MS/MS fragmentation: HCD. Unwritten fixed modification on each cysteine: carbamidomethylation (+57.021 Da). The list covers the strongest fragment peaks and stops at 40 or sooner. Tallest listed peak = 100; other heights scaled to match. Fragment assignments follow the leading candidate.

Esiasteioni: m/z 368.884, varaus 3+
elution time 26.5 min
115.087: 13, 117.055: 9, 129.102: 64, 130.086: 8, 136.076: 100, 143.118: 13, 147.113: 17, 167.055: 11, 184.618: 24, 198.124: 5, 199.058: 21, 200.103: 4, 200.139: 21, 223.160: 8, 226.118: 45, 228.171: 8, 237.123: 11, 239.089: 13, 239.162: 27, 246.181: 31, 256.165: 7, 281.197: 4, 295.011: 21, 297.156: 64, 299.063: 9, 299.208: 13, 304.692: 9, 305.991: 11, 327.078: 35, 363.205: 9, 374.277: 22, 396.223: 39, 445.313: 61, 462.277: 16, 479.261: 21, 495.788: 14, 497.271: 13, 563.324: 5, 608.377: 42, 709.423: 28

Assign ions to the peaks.
136.076,Imm-Y
297.156,b3
129.102,y1-H2O
445.313,y4
226.118,b2
608.377,y5
396.223,b4
246.181,y2
709.423,y6
374.277,y3
200.139,internal AK
479.261,b5-H2O
147.113,y1
495.788,y9-NH3++
497.271,b5
299.208,internal AKV
363.205,internal YAK
304.692,y5++
228.171,y2-H2O
223.160,y4++
130.086,y1-NH3
198.124,a2
200.103,internal QA

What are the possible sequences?
PQAVTYAKVK, high, 99%

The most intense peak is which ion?
At m/z 136.076 the ion is Imm-Y, which denotes the immonium ion of tyrosine.

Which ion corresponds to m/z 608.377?
The annotation at m/z 608.377 is y5, which stands for the last 5 residues (YAKVK), charge 1+.

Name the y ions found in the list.
y1, y2, y3, y4, y5 and y6.